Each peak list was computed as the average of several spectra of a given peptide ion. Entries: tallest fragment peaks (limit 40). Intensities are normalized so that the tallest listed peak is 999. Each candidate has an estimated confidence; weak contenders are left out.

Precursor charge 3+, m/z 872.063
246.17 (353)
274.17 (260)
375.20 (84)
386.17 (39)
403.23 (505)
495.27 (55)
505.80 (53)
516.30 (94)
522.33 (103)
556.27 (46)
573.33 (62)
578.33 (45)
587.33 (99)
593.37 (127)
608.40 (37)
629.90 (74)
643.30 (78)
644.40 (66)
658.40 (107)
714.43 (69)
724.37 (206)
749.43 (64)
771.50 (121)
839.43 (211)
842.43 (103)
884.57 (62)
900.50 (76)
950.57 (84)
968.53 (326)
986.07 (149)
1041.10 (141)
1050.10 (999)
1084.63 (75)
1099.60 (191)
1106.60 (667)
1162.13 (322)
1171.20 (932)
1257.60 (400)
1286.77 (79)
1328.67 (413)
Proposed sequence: C(cam)LELGAASAHYIAGTMEDMAFAER
Confidence in the match: firm
Mods: carbamidomethylation on C1
Calculated mass: 2613.1662 Da
Explained intensity: 88%
Bonds covered: 16 of 23
From protein: 11-beta-hydroxysteroid dehydrogenase 1 (Hsd11b1, P16232)
Residues: 74-97
Annotation:
246.17 (353) = a2
274.17 (260) = b2
375.20 (84) = y3 or a3
386.17 (39) = b3-NH3
403.23 (505) = b3
495.27 (55) = unassigned
505.80 (53) = b10²⁺
516.30 (94) = b4
522.33 (103) = y4
556.27 (46) = b5-NH3
573.33 (62) = b5
578.33 (45) = unassigned
587.33 (99) = b11²⁺
593.37 (127) = y5
608.40 (37) = unassigned
629.90 (74) = unassigned
643.30 (78) = unassigned
644.40 (66) = unassigned
658.40 (107) = unassigned
714.43 (69) = unassigned
724.37 (206) = y6
749.43 (64) = b15-H2O²⁺
771.50 (121) = unassigned
839.43 (211) = y7
842.43 (103) = unassigned
884.57 (62) = unassigned
900.50 (76) = unassigned
950.57 (84) = y17²⁺
968.53 (326) = y8
986.07 (149) = y18²⁺
1041.10 (141) = y20-H2O²⁺
1050.10 (999) = y20²⁺
1084.63 (75) = unassigned
1099.60 (191) = y9
1106.60 (667) = y21²⁺
1162.13 (322) = y22-H2O²⁺
1171.20 (932) = y22²⁺
1257.60 (400) = y11
1286.77 (79) = b12
1328.67 (413) = y12

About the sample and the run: Organism: Rattus norvegicus. Fragmentation was carried out by CID. The fragment scans are low resolution (about ±0.5 m/z).